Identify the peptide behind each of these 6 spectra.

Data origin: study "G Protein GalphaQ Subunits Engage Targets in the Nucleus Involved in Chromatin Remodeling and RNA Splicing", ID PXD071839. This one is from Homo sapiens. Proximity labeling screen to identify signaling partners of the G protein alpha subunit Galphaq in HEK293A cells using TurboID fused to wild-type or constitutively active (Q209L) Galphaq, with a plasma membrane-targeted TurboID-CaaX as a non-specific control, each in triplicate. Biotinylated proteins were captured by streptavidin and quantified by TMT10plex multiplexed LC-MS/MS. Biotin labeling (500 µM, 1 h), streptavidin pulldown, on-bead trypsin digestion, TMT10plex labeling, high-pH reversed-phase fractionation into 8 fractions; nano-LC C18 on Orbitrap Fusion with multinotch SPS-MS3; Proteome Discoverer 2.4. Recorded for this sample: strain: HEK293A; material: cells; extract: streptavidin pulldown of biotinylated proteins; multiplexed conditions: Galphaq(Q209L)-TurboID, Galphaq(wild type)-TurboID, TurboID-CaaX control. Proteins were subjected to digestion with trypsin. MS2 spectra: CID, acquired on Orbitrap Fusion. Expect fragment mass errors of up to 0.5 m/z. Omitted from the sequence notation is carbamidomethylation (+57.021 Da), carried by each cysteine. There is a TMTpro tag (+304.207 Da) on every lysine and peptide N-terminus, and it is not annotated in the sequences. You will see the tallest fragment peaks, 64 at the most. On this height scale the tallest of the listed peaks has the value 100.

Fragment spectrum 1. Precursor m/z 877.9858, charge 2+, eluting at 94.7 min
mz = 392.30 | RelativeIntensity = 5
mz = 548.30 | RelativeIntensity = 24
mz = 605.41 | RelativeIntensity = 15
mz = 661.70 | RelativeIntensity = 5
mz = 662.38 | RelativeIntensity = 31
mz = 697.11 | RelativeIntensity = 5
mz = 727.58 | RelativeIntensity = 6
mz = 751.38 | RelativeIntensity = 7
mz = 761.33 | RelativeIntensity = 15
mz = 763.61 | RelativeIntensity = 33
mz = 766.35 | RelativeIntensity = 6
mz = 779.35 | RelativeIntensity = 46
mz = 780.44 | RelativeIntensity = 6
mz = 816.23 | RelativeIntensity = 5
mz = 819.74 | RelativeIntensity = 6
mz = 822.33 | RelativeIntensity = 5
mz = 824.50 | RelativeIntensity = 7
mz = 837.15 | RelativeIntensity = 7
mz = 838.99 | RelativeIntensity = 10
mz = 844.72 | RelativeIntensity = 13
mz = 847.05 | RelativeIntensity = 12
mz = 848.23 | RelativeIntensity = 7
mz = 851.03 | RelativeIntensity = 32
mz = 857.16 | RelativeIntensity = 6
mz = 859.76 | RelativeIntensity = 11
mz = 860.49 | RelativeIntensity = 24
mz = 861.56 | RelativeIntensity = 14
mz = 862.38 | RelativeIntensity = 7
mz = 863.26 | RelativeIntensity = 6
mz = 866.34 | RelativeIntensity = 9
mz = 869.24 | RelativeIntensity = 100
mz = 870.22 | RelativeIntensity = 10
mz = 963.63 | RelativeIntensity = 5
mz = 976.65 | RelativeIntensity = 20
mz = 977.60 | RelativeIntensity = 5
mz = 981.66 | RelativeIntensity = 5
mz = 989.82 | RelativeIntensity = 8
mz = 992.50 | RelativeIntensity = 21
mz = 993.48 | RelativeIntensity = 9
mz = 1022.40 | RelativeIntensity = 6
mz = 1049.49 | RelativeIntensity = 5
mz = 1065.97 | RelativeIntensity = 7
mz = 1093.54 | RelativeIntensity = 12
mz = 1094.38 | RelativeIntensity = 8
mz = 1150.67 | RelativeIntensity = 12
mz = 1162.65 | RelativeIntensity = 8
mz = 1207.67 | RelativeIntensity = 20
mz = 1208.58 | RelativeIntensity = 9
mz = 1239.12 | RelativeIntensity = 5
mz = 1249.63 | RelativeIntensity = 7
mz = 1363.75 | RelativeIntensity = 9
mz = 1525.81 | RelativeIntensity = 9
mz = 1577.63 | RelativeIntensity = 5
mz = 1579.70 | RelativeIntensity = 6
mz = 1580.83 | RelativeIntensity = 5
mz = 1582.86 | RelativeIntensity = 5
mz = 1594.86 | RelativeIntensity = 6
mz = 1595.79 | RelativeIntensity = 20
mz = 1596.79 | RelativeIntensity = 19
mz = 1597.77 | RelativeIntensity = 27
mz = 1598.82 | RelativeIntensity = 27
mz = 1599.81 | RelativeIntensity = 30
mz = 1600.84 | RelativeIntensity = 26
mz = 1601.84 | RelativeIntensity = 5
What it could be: {"SNSWVNTGGPK": 0.99}
Bond coverage: 8 of 10
Observed mass: 1753.957 Da
Order not fixed by the main ion series: V5-N6, P10-K11
Identified fragments: y2 +PK 548.30, y3 +G 605.41, y4 +G 662.38, y5 +T 763.61, y7 +VN 976.65, y8 +W 1162.65, y9 +S 1249.63, y10 +N 1363.75, b1 +S 392.30, b4 +NSW 779.35, b6 +VN 992.50, b7 +T 1093.54, b8 +G 1150.67, b9 +G 1207.67, b4-H2O 761.33, a4 751.38, b5-H2O or y6-NH3 860.49, p-H2O²⁺ 869.24, b4 13C 780.44, y7 13C 977.60, b6 13C 993.48, b7 13C 1094.38, b9 13C 1208.58

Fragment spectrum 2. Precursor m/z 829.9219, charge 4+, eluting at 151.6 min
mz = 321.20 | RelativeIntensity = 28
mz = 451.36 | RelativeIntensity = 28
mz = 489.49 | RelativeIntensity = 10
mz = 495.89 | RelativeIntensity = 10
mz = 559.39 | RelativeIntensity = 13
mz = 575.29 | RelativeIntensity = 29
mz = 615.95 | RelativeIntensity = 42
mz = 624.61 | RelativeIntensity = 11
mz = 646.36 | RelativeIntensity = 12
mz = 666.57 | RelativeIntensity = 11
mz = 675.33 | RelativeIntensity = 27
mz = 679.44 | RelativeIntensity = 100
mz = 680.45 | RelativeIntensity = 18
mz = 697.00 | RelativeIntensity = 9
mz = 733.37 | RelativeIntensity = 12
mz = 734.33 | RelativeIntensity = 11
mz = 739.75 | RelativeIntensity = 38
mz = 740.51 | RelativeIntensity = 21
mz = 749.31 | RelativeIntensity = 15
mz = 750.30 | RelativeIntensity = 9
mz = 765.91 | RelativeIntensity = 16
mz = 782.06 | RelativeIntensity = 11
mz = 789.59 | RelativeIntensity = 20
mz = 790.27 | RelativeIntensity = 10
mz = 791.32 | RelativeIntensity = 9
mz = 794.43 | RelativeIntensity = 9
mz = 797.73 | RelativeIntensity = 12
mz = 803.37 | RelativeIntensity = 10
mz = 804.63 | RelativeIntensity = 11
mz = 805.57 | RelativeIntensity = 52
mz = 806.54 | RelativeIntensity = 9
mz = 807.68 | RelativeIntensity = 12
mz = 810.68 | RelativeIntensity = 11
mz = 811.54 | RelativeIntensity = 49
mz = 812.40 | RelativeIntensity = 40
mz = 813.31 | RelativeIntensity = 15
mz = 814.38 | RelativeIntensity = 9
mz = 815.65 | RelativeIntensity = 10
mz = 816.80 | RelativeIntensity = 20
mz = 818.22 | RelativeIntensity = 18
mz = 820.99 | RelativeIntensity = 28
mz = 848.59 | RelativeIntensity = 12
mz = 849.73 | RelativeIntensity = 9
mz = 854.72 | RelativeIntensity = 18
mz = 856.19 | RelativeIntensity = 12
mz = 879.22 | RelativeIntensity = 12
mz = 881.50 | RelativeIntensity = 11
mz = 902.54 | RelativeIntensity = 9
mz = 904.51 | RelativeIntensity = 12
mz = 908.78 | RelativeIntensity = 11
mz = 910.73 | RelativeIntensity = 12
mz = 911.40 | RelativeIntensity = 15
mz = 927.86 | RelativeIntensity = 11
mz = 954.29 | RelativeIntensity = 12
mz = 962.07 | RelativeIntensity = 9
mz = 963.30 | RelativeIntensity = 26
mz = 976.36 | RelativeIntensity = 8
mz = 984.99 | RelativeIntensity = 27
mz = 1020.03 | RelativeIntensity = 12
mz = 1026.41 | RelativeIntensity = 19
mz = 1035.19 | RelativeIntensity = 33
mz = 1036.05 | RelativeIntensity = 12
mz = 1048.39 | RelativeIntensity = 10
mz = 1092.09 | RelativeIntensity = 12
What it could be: {"DSEIVEGTITFISEVESDGAVTSAGTEIR": 0.90}
Bond coverage: 8 of 28
Observed mass: 3315.658 Da
Order not fixed by the main ion series: D1-I4, E6-I9, T10-I12, S13-V15, E16-T22, G25-R29
Identified fragments: y5 575.29, y6 +A 646.36, y7 +S 733.37, y14²⁺ 697.00, y17²⁺ +SEV 854.72, y20²⁺ +TFI 1035.19, b4 749.31, b5 +V 848.59, b12²⁺ 805.57, b15²⁺ +SEV 963.30, b4 13C 750.30

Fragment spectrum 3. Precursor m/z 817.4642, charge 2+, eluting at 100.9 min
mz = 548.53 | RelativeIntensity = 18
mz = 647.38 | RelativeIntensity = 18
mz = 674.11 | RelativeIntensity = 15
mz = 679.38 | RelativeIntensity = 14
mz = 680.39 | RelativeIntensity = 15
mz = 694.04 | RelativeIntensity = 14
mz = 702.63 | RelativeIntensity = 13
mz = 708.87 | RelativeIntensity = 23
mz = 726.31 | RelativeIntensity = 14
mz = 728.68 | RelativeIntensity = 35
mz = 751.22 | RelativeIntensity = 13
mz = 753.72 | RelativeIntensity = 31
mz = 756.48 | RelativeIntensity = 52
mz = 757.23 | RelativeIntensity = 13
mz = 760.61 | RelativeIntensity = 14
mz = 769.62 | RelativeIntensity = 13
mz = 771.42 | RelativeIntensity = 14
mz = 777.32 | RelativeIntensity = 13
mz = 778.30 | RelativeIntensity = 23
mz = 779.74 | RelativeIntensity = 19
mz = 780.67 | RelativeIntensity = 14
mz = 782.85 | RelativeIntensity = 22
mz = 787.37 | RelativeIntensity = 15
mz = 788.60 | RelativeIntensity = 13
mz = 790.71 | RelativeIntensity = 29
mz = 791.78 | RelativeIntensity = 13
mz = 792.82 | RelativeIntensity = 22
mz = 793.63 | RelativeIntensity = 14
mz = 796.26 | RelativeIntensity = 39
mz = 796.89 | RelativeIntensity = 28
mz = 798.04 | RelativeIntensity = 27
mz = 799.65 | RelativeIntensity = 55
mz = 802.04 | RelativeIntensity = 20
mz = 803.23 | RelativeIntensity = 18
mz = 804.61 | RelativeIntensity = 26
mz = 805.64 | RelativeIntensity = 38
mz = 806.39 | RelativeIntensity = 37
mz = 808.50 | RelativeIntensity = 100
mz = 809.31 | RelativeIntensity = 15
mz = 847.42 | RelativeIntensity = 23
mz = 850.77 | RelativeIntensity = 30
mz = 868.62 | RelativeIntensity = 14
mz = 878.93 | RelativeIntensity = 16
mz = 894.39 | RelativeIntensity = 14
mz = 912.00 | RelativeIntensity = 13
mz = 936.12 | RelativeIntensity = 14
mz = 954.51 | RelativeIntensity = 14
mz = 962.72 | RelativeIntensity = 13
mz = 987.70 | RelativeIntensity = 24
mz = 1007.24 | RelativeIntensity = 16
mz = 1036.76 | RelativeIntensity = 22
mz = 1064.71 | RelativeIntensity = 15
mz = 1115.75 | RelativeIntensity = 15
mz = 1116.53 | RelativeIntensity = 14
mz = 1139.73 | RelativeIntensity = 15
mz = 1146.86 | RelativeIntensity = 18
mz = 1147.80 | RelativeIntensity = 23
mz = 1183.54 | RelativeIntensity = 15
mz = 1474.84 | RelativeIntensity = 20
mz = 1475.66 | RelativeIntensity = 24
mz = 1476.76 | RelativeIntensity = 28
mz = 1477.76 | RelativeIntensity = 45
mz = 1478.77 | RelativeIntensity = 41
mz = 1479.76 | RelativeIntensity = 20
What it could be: {"TLQCFQTK": 0.90}
Bond coverage: 4 of 7
Observed mass: 1632.914 Da
Order not fixed by the main ion series: T1-L2, C4-F5, Q6-T7
Identified fragments: y3 +QTK 680.39, y5 +CF 987.70, y6 +Q 1115.75, b3 +TLQ 647.38, b5 +CF 954.51, b7 +QT 1183.54, p-H2O²⁺ 808.50

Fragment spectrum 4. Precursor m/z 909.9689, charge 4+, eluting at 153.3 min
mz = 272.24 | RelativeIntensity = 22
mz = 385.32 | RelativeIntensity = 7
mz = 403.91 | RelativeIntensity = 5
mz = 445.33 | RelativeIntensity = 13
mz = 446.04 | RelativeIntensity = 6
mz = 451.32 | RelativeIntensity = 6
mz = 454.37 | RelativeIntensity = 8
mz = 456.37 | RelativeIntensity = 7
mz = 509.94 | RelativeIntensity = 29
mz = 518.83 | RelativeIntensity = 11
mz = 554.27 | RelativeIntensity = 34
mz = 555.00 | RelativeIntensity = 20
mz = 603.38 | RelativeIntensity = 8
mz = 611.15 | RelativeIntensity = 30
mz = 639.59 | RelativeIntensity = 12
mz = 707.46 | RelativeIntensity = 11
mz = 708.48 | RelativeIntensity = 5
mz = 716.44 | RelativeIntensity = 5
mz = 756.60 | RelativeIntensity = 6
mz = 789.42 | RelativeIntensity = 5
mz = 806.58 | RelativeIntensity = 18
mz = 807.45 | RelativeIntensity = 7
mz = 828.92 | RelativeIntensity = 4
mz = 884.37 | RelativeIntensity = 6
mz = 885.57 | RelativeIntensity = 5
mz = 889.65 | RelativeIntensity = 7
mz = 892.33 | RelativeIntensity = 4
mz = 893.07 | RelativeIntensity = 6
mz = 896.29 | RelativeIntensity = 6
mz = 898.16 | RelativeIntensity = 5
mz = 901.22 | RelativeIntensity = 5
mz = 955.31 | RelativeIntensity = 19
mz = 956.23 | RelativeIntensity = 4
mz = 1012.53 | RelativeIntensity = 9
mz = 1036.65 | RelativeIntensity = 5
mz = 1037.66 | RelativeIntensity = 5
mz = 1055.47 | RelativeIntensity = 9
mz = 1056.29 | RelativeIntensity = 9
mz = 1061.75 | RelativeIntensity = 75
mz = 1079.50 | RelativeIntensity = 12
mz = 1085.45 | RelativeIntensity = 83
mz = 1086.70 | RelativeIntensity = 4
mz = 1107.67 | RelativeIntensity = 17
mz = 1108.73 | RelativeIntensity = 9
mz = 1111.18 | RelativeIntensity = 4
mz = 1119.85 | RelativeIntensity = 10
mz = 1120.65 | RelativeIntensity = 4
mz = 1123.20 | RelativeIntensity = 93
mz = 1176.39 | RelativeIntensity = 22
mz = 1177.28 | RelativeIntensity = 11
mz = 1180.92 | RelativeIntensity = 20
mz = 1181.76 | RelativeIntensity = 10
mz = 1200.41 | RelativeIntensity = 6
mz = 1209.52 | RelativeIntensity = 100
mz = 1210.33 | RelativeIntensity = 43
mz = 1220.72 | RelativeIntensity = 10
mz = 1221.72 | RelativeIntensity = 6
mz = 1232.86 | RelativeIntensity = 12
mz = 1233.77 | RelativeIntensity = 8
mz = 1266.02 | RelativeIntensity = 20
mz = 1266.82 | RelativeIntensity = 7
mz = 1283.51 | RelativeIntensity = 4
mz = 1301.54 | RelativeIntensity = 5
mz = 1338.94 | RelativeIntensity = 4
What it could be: {"LCEVTEAIGDCENLSELILTENLLM(+15.99)ALPR": 0.90}
Bond coverage: 17 of 28
Observed mass: 3635.846 Da
Order not fixed by the main ion series: L1-E3, C11-L14, S15-L17, T20-L23, P28-R29
Identified fragments: y2 +PR 272.24, y3 +L 385.32, y4 +A 456.37, y5 +M(+15.99) 603.38, y6 +L 716.44, y19²⁺ 1123.20, y20²⁺ +D 1180.92, y21²⁺ +G 1209.52, y22²⁺ +I 1266.02, y23²⁺ +A 1301.54, b3 +LCE 707.46, b4 +V 806.58, b5²⁺ +T 454.37, b6 +E 1036.65, b6²⁺ 518.83, b7 +A 1107.67, b7²⁺ 554.27, b8 +I 1220.72, b8²⁺ 611.15, b9²⁺ +G 639.59, b14²⁺ 955.31, b17²⁺ +SEL 1119.85, b18²⁺ +I 1176.39, b19²⁺ +L 1232.86, b3 13C 708.48, b4 13C 807.45, b7 13C 1108.73, b8 13C 1221.72

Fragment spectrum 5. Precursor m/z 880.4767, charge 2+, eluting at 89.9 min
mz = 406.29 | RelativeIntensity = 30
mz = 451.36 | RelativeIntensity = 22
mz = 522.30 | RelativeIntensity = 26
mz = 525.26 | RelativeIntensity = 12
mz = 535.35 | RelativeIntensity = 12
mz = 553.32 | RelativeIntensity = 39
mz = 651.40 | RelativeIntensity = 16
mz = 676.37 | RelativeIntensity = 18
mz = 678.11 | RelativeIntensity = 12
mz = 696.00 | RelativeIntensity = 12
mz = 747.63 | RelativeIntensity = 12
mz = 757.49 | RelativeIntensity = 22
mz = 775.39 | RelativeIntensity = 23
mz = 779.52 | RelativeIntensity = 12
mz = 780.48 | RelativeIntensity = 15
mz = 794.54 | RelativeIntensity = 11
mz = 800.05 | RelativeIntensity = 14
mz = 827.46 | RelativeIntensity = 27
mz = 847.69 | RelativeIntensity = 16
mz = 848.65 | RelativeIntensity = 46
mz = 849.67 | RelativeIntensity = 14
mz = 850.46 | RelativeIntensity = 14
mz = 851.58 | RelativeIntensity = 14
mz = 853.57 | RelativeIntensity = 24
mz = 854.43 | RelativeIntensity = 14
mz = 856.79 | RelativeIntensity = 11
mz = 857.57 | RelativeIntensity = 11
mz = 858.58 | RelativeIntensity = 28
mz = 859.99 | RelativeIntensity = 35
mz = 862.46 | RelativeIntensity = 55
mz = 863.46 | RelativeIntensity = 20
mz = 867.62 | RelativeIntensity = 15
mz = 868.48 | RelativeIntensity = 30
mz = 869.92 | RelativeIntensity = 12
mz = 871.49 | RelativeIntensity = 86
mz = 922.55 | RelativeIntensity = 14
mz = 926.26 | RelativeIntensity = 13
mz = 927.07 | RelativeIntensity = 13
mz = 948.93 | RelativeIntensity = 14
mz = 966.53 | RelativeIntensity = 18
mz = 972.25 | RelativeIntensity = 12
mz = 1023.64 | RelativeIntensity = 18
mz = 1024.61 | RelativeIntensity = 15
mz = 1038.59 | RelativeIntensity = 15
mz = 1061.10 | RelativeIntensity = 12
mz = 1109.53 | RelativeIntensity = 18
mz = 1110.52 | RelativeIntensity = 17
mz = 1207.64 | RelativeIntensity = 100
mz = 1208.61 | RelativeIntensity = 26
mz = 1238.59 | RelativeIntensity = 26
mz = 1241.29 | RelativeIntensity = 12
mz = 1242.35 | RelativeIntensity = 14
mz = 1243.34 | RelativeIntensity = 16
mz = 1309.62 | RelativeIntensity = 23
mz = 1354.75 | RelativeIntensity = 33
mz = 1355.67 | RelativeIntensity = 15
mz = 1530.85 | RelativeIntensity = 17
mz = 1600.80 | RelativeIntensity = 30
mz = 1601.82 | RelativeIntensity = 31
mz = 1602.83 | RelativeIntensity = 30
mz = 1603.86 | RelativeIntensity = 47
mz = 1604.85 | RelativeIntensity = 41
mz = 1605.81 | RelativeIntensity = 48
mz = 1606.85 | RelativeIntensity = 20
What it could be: {"TFPSGGEEEAK": 0.99}
Bond coverage: 9 of 10
Observed mass: 1758.939 Da
Order not fixed by the main ion series: P3-S4
Identified fragments: y1 +K 451.36, y2 +A 522.30, y3 +E 651.40, y4 +E 780.48, y6 +GE 966.53, y7 +G 1023.64, y9 +PS 1207.64, y10 +F 1354.75, y10²⁺ 678.11, b1 +T 406.29, b2 +F 553.32, b5 +PSG 794.54, b6 +G 851.58, b8 +EE 1109.53, b9 +E 1238.59, b10 +A 1309.62, b2-H2O 535.35, a2 525.26, p-H2O²⁺ 871.49, y7 13C 1024.61, y9 13C 1208.61, y10 13C 1355.67

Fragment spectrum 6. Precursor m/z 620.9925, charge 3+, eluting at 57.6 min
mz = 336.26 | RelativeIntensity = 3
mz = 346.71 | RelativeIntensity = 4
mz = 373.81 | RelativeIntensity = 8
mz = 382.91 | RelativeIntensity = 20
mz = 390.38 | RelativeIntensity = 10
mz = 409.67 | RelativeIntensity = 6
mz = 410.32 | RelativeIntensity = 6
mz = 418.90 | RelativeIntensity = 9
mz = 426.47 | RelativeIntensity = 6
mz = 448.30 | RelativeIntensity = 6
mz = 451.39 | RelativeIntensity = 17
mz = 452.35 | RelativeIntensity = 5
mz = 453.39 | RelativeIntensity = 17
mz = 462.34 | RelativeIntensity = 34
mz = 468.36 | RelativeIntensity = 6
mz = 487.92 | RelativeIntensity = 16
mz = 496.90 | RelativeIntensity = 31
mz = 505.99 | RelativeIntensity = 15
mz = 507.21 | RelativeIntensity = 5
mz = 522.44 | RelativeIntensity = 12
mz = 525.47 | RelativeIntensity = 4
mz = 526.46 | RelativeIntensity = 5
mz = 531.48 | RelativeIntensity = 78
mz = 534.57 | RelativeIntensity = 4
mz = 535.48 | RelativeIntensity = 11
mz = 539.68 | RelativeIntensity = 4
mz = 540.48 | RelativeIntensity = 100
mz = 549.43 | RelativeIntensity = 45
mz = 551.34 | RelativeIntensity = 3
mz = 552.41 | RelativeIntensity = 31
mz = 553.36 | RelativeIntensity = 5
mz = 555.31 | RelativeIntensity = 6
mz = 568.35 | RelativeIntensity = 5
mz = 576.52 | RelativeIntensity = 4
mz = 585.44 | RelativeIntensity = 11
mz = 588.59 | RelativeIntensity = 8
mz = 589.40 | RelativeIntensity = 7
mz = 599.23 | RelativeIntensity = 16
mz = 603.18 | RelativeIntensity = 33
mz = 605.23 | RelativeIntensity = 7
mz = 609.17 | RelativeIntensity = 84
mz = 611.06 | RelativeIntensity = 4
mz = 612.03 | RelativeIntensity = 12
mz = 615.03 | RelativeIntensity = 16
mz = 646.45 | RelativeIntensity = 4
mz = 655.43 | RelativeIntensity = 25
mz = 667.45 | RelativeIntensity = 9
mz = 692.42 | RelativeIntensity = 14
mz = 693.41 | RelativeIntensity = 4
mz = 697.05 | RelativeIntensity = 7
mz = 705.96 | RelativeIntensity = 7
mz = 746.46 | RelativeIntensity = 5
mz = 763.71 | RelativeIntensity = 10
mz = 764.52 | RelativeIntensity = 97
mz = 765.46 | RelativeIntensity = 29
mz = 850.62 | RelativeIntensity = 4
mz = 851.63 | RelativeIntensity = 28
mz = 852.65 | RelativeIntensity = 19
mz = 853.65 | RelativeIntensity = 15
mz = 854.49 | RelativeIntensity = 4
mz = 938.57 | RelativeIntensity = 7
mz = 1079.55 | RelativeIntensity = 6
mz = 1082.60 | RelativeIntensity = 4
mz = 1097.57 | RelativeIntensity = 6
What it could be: {"YSHSGSSSPDTK": 0.99}
Bond coverage: 11 of 11
Observed mass: 1859.956 Da
Order not fixed by the main ion series: none
Identified fragments: y1 +K 451.39, y2 +T 552.41, y3 +D 667.45, y4 +P 764.52, y4²⁺ 382.91, y5 +S 851.63, y6 +S 938.57, y8 +GS 1082.60, y9²⁺ +S 585.44, b1 +Y 468.36, b2 +S 555.31, b3 +H 692.42, b3²⁺ 346.71, b4²⁺ +S 390.38, b5²⁺ +G 418.90, b6²⁺ +S 462.34, b7²⁺ +S 505.99, b8 +S 1097.57, b8²⁺ 549.43, b10²⁺ +PD 655.43, b11²⁺ +T 705.96, y2-NH3 535.48, y4-H2O 746.46, b6-H2O²⁺ 453.39, b7-H2O²⁺ 496.90, b8-H2O 1079.55, b8-H2O²⁺ 540.48, p-H2O³⁺ 615.03, y1 13C 452.35, y2 13C 553.36, b3 13C 693.41, y4 13C 765.46, y5 13C 852.65